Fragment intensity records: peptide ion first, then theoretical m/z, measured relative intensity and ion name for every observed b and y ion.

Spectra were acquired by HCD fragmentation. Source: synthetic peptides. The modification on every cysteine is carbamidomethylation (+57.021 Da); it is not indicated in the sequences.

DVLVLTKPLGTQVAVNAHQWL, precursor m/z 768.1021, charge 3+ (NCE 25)
(132.102,282) [y1] / (215.103,360) [b2] / (328.187,635) [b3] / (427.255,390) [b4] / (519.280,52) [y9++] / (540.339,181) [b5] / (583.299,68) [y4] / (583.309,68) [y10++] /
(633.377,165) [b12++] / (641.387,95) [b6] / (654.336,137) [y5] / (682.911,200) [b13++] / (831.460,150) [y15++] / (867.447,304) [y7] / (881.984,427) [y16++] / (938.526,999) [y17++] /
(988.060,354) [y18++] / (993.063,124) [b19++] / (1037.553,365) [y9] / (1044.602,150) [y19++] / (1086.102,192) [b20++]

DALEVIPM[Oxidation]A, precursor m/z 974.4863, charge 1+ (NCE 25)
(187.071,3) [b2] / (237.090,14) [y2] / (300.155,29) [b3] / (334.143,999) [y3] / (429.198,143) [b4] / (447.227,106) [y4] / (528.266,476) [b5] / (546.296,10) [y5] /
(641.350,167) [b6] / (675.338,4) [y6] / (738.403,7) [b7] / (788.422,3) [y7]

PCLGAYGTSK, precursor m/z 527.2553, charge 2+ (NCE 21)
(147.113,114) [y1] / (234.145,97) [y2] / (258.091,999) [b2] / (371.175,380) [b3] / (392.214,74) [y4] / (428.196,36) [b4] / (478.729,227) [y9++] / (499.233,103) [b5] /
(555.277,122) [y5] / (626.314,50) [y6] / (662.297,73) [b6] / (683.336,648) [y7] / (796.420,857) [y8] / (907.398,41) [b9] / (956.451,305) [y9]